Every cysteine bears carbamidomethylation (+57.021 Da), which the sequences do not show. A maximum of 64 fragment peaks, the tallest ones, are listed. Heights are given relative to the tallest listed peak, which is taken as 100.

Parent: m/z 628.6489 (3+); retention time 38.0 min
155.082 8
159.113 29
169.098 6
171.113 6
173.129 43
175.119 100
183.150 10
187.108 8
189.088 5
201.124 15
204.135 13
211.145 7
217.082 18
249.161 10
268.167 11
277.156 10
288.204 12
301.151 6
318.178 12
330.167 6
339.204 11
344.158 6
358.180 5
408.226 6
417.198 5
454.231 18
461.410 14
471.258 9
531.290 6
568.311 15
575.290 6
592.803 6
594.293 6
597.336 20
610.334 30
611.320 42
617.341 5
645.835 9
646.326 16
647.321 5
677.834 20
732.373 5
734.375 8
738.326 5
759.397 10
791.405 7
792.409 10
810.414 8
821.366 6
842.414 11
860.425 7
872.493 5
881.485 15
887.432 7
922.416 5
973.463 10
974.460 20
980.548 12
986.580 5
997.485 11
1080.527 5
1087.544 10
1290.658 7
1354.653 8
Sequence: SVSE[Methyl]LPIM[Oxidation]HQDWLNGK
Conf.: leaning, 65%
Lower-ranked matches: another sequence or form (doubtful, 35%)
Measured neutral mass: 1882.925 Da
Peak labels: a2 = 159.113, b2-H2O = 169.098, b2 = 187.108, y2 = 204.135, y3-NH3 = 301.151, y3 = 318.178, VSE[Methyl] internal = 330.167, PIM[Oxidation] internal = 358.180, b4 = 417.198, y5 = 617.341, y11-CH4SO^2+ = 645.835, y11^2+ = 677.834, y6 = 732.373, y12^2+ = 734.375, PIM[Oxidation]HQD internal = 738.326, y7-H2O = 842.414, y7 = 860.425, y8 = 997.485, y9-CH4SO = 1080.527, y11-CH4SO = 1290.658, y11 = 1354.653

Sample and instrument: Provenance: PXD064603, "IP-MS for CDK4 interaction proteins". The sample material stems from Homo sapiens. Sample details: strain: HEK-293T; material: cells; genotype: Flag-CDK4 overexpression; treatment: anti-Flag immunoprecipitation; time: 48 h after transfection; extract: Flag M2-agarose pull-down, SDS-PAGE. Peptides were produced with trypsin as the protease. MS/MS on Orbitrap Fusion Lumos, fragmentation by HCD.